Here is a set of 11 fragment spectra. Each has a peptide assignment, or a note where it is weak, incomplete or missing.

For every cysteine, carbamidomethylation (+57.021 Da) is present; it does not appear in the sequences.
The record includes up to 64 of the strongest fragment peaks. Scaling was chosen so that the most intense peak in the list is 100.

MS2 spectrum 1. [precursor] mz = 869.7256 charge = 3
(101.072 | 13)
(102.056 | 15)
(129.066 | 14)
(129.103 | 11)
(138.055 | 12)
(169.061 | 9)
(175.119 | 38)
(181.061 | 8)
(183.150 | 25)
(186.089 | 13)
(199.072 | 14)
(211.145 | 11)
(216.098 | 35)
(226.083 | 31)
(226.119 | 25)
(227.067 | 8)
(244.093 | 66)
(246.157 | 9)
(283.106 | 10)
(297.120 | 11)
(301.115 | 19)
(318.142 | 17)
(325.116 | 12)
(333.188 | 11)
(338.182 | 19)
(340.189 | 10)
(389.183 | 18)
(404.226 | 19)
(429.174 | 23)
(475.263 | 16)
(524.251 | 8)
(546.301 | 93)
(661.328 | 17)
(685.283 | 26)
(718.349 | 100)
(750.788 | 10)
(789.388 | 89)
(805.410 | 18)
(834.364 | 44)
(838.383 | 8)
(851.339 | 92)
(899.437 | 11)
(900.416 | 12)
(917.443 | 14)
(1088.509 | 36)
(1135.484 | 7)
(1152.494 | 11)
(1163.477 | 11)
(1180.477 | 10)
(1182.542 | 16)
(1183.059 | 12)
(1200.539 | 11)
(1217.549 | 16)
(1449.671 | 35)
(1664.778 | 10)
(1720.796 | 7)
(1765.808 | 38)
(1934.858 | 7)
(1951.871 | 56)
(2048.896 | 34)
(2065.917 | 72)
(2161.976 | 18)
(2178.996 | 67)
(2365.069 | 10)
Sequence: no peptide assigned

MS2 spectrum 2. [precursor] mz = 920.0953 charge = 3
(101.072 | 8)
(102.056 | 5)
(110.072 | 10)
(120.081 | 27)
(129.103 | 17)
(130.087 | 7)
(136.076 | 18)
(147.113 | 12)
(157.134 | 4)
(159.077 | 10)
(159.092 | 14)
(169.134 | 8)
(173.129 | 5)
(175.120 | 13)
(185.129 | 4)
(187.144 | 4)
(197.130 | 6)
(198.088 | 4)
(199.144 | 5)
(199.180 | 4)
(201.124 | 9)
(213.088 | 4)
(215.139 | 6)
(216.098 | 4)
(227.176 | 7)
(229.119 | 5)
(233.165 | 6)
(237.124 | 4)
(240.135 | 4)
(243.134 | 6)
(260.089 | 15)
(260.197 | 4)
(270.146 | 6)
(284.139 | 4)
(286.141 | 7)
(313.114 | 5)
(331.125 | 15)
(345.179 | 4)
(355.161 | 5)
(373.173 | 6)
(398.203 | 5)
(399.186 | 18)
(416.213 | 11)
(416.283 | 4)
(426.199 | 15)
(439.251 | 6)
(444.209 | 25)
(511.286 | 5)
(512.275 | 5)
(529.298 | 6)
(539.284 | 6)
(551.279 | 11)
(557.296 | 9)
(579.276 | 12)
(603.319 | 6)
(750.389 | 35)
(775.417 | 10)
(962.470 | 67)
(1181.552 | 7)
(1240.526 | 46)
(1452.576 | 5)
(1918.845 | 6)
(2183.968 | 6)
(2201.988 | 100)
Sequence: ASGDLIPWTVSEQFQDPDFGGLSGGR plus a sodium ion in place of a proton (+21.982 Da), site not determined (tentative)
Fragment matches: 101.072 Q immonium, 120.081 F immonium, 159.077 b2, 159.092 W immonium, 173.129 TV-CO internal, 175.120 y1, 198.088 b3-H2O, 199.180 LI-CO internal, 201.124 TV internal, 213.088 DP internal, 216.098 b3, 227.176 LI internal, 229.119 DL internal, 260.089 SGD internal, 284.139 PW internal, 286.141 GDL internal, 313.114 b4-H2O, 331.125 b4, 373.173 SGDL internal, 416.213 a5, 426.199 b5-H2O, 444.209 b5, 529.298 a6, 539.284 b6-H2O, 557.296 b6, 603.319 y7, 750.389 y8, 962.470 y10, 1918.845 y18, 2183.968 y20-H2O, 2201.988 y20

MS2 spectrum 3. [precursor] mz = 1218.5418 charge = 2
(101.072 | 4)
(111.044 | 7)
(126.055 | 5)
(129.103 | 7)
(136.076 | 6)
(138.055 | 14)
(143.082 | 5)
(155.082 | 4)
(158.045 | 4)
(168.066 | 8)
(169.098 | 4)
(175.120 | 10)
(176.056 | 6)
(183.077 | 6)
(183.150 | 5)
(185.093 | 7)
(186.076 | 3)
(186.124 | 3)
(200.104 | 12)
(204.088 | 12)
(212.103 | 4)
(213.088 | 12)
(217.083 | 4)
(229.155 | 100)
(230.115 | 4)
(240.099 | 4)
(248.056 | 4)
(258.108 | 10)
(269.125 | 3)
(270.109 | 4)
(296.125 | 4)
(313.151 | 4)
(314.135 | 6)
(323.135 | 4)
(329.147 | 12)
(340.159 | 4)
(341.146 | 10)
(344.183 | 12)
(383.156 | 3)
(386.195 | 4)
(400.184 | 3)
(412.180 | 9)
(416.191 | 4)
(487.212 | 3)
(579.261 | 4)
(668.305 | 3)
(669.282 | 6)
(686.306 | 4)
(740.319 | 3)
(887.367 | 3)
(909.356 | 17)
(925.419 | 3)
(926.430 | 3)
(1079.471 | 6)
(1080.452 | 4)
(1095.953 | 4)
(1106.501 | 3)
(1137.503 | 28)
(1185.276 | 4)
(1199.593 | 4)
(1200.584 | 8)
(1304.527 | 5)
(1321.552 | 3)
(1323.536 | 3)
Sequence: QASAAQEAQEDGLPDTSSAAAADPL + a sodium ion in place of a proton (+21.982 Da) (site open) (tentative)
Fragment matches: 101.072 a1, 143.082 AA internal, 183.077 b2-NH3, 185.093 PD-CO internal, 200.104 b2, 212.103 ASA-H2O internal, 213.088 PD internal, 217.083 DT internal, 229.155 y2, 230.115 ASA internal, 240.099 QE-H2O internal, 258.108 QE internal, 269.125 b3-H2O, 270.109 b3-NH3, 296.125 PDT-H2O internal, 314.135 PDT internal, 329.147 AQE internal, 340.159 b4-H2O, 341.146 b4-NH3, 400.184 AAQE internal, 412.180 b5-NH3, 668.305 b7-H2O, 669.282 b7-NH3, 686.306 b7, 740.319 b8-NH3, 925.419 y10, 926.430 y10 13C, 1137.503 y12

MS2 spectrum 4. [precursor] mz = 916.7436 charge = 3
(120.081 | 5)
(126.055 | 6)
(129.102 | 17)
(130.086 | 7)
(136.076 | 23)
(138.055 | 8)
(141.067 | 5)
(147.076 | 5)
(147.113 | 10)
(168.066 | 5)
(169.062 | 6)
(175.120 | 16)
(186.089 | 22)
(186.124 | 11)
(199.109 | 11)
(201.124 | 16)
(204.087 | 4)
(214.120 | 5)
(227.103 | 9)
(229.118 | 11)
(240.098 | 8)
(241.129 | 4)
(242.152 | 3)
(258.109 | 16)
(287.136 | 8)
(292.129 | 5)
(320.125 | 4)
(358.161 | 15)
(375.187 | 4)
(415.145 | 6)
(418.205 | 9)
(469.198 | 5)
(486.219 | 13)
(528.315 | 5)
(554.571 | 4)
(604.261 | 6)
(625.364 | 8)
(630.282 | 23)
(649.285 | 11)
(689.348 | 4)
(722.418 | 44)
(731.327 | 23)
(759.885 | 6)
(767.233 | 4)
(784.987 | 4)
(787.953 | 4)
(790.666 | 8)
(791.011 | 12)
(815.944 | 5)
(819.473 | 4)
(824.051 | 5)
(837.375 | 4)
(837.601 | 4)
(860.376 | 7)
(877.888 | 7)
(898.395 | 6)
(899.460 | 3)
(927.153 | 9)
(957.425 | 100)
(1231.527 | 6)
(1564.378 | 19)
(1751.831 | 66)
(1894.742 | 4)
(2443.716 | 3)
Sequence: ANTPDSDITEKTEDSSVPETPDNER picked at isotope +1 (good)
Fragment matches: 169.062 b2-NH3, 175.120 y1, 186.089 b2, 258.109 y4-H2O++, 287.136 b3, 415.145 PDSD internal, 418.205 y3, 630.282 y5, 731.327 y6, 837.375 b16-H2O++, 860.376 y7, 898.395 b9-NH3, 957.425 y8

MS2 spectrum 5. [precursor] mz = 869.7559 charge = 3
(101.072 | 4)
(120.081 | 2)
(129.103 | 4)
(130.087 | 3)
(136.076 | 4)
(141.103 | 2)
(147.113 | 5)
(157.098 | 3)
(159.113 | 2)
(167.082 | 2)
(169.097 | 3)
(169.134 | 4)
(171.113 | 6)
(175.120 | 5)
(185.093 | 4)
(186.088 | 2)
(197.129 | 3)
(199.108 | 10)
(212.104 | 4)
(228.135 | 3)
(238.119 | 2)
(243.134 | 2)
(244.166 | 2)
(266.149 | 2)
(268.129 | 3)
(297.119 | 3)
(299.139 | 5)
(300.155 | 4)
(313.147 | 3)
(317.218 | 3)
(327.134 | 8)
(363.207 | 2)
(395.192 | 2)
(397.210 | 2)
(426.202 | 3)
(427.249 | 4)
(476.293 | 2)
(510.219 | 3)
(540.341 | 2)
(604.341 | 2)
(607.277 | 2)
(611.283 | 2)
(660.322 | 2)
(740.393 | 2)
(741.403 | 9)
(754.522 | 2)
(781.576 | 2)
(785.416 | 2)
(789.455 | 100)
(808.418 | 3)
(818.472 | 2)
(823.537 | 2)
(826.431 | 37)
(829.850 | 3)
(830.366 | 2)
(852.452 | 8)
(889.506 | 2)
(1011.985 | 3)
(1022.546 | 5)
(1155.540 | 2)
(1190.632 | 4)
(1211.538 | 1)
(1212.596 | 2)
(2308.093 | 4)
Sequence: TPTPSTPGDTQPNTPAPVPPAEDGIK with a sodium ion in place of a proton (+21.982 Da); the site is not settled (tentative)
Fragment matches: 101.072 Q immonium, 129.103 y1-H2O, 130.087 y1-NH3, 147.113 y1, 159.113 y3++, 171.113 a2, 199.108 b2, 266.149 PAP internal, 300.155 b3, 317.218 y3, 395.192 PPAE internal, 397.210 b4, 510.219 PPAED internal, 808.418 y8-H2O, 826.431 y8, 1011.985 y20++, 1022.546 y10, 1190.632 y12, 2308.093 y23

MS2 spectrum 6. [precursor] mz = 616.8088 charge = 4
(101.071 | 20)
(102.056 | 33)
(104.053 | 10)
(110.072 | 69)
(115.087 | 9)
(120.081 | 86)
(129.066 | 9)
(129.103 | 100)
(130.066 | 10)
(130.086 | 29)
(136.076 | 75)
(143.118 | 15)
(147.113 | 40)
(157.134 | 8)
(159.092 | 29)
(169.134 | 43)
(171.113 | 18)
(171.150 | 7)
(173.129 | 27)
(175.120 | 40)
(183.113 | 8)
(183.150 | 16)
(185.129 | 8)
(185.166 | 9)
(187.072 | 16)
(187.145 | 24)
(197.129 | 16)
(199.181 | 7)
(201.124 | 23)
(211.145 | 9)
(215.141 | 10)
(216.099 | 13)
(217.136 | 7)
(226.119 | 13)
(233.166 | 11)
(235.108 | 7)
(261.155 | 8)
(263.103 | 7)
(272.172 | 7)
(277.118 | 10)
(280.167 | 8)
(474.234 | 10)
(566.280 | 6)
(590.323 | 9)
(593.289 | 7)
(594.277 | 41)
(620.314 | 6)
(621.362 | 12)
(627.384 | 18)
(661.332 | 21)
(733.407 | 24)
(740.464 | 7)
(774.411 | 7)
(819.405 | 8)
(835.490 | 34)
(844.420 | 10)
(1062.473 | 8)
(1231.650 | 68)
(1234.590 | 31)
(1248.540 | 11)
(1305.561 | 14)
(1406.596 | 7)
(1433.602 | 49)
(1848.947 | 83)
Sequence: GRAN(+0.98)GHPQQNGEGEPVTLFEVVK (fair); alternatively GRANGHPQQN(+0.98)GEGEPVTLFEVVK (speculative)
Fragment matches for the first candidate: 101.071 Q immonium, 102.056 E immonium, 110.072 H immonium, 120.081 F immonium, 129.103 y1-H2O, 130.086 y1-NH3, 147.113 y1, 173.129 y3++, 474.234 b9++, 566.280 a6, 594.277 b6, 621.362 y5, 835.490 y7, 1433.602 b14

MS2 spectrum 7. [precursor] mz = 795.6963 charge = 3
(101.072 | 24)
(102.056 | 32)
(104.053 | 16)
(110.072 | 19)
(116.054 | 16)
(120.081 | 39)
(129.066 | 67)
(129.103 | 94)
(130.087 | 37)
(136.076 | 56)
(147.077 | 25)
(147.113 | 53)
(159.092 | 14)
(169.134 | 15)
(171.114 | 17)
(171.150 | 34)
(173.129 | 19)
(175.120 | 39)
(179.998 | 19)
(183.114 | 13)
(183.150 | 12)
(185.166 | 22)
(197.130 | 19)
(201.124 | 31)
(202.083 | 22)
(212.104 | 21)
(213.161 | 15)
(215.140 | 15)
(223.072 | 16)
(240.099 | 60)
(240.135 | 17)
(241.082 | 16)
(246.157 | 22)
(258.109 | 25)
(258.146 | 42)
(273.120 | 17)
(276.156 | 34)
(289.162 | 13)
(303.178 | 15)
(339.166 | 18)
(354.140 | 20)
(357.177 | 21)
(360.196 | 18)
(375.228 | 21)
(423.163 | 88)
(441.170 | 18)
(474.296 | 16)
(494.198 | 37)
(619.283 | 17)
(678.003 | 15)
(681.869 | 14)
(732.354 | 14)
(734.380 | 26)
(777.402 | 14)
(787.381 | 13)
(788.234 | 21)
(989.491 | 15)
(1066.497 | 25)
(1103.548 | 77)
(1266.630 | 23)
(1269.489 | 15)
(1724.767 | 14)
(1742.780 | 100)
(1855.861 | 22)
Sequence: EQNSALPTSSQDEELMEVVEK + a sodium ion in place of a proton (+21.982 Da) (site open) (tentative)
Fragment matches: 101.072 Q immonium, 102.056 a1, 104.053 M immonium, 129.103 y1-H2O, 130.087 y1-NH3, 147.113 y1, 240.099 b2-H2O, 241.082 b2-NH3, 258.109 b2, 258.146 y2-H2O, 273.120 NSA internal, 276.156 y2, 354.140 b3-H2O, 375.228 y3, 441.170 b4-H2O, 474.296 y4, 734.380 y6, 1724.767 y15-H2O, 1742.780 y15, 1855.861 y16

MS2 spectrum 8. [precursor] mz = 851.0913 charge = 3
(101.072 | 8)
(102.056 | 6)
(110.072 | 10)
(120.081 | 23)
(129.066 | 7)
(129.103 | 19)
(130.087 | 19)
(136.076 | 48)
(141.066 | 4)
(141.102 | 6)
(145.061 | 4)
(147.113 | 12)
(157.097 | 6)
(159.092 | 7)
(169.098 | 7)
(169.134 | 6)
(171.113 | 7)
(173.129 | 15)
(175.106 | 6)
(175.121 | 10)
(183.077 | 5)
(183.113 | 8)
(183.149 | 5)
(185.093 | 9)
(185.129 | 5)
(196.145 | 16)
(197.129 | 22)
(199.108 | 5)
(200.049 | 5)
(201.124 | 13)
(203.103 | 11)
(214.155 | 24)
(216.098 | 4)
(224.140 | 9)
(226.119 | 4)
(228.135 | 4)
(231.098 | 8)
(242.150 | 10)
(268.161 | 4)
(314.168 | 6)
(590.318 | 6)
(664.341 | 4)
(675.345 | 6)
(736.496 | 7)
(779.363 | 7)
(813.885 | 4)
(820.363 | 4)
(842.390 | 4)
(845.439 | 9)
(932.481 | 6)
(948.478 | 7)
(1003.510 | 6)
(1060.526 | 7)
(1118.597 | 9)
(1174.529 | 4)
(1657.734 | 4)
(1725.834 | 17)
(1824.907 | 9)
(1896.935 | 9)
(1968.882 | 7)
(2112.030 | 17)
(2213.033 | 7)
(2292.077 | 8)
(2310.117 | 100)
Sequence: QLPTSEAVVSAVSEAGASGITEAQAR with a sodium ion in place of a proton (+21.982 Da); the site is not settled (good)
Fragment matches: 101.072 a1, 102.056 E immonium, 175.121 y1, 214.155 a2, 216.098 GAS internal, 224.140 b2-H2O, 242.150 b2, 675.345 y6, 813.885 y17++, 845.439 y8, 932.481 y9, 948.478 y20++, 1003.510 y10, 1060.526 y11, 1725.834 y18, 1824.907 y19, 2112.030 y22, 2213.033 y23, 2292.077 y24-H2O, 2310.117 y24

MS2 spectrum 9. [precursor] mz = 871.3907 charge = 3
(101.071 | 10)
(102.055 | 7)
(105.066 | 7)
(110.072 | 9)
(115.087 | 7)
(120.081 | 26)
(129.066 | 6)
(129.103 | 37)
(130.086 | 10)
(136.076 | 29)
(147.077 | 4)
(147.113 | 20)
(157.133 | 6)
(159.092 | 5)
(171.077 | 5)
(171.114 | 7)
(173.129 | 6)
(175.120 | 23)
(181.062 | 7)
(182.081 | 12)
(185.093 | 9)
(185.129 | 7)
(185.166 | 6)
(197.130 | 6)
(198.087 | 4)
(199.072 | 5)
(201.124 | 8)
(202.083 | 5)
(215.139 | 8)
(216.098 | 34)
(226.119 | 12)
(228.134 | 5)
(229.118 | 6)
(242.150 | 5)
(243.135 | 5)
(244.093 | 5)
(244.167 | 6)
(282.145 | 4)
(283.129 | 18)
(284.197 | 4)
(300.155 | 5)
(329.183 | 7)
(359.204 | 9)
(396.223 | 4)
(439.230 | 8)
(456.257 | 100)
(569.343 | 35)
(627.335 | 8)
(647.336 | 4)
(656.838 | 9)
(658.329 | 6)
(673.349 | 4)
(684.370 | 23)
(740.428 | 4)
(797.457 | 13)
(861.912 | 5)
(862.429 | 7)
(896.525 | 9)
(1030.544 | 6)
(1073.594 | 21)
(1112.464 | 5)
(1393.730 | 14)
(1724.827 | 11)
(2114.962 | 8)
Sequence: SQLEDMNEEFEDTM(+15.99)VIDLPPSR picked at isotope +1 (tentative); alternatively SQLEDM(+15.99)NEEFEDTMVIDLPPSR picked at isotope +1 (speculative)
Fragment matches for the first candidate: 101.071 Q immonium, 102.055 E immonium, 120.081 F immonium, 175.120 y1, 185.093 PS internal, 198.087 b2-H2O, 199.072 b2-NH3, 201.124 ID-CO internal, 215.139 LE-CO internal, 216.098 b2, 229.118 ID internal, 242.150 QL internal, 243.135 LE internal, 244.093 NE internal, 282.145 PPS internal, 329.183 b3, 359.204 y3, 439.230 y4-NH3, 456.257 y4, 569.343 y5, 684.370 y6, 797.457 y7, 896.525 y8

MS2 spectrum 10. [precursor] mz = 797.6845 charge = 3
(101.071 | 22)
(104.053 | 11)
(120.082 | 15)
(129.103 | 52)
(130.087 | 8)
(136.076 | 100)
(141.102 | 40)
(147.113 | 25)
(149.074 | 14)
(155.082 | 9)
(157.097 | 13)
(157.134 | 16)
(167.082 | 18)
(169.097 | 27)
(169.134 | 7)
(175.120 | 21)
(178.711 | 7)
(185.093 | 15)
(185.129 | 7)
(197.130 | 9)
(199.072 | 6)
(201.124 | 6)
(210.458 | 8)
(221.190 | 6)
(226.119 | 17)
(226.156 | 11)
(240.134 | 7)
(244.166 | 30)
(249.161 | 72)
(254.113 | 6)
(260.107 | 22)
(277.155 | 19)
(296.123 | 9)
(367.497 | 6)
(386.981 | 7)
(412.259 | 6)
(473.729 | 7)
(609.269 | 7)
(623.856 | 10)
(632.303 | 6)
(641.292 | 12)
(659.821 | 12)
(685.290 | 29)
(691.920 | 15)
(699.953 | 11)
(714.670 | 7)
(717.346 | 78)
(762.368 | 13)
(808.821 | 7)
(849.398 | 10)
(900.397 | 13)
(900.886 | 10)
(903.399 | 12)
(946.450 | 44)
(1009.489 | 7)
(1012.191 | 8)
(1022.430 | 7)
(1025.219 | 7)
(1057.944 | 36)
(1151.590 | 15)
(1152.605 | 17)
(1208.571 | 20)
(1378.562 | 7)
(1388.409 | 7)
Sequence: YLAEDSNMSVPSEPSSPQSSTR plus a sodium ion in place of a proton (+21.982 Da), site not determined (tentative)
Fragment matches: 101.071 Q immonium, 104.053 M immonium, 136.076 Y immonium, 175.120 y1, 249.161 a2, 277.155 b2, 473.729 y9++, 641.292 y12++, 762.368 y7, 849.398 y8, 900.397 y17++, 946.450 y9, 1022.430 y19++, 1057.944 y20++

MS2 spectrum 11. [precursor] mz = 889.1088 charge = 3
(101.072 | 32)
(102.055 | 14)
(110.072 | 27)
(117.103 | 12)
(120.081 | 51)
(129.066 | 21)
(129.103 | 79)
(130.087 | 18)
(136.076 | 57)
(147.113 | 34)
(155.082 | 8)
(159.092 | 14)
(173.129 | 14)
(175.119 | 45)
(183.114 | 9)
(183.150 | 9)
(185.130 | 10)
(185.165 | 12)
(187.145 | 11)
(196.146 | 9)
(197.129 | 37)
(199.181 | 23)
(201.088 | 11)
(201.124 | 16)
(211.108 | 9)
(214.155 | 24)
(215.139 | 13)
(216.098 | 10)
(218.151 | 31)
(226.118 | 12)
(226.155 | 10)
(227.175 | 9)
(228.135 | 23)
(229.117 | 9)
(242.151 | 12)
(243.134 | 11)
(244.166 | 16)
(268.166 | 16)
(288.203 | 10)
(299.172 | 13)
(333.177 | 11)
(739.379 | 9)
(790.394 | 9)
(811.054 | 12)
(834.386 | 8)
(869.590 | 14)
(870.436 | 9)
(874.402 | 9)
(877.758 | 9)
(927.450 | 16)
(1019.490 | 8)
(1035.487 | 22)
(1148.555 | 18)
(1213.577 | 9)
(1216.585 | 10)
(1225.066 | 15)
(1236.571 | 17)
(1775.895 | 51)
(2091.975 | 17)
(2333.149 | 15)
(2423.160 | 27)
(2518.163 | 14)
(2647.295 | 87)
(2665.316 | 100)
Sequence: QISNLQQSISDAEQRGENALKDAK, carrying a sodium ion in place of a proton (+21.982 Da) at an undetermined site (tentative)
Fragment matches: 101.072 a1, 102.055 E immonium, 129.103 y1-H2O, 130.087 y1-NH3, 147.113 y1, 201.124 y2-NH3, 214.155 a2, 218.151 y2, 242.151 b2, 333.177 y3, 927.450 y17++, 2091.975 b19, 2333.149 b21, 2665.316 precursor

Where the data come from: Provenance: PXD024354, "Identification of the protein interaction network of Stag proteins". The sample material stems from Homo sapiens. Proteolysis was carried out with trypsin. Mass spectrometer: Q Exactive. These are deconvoluted peaks, so an ion of higher charge, the precursor included, can appear at its 1+ m/z.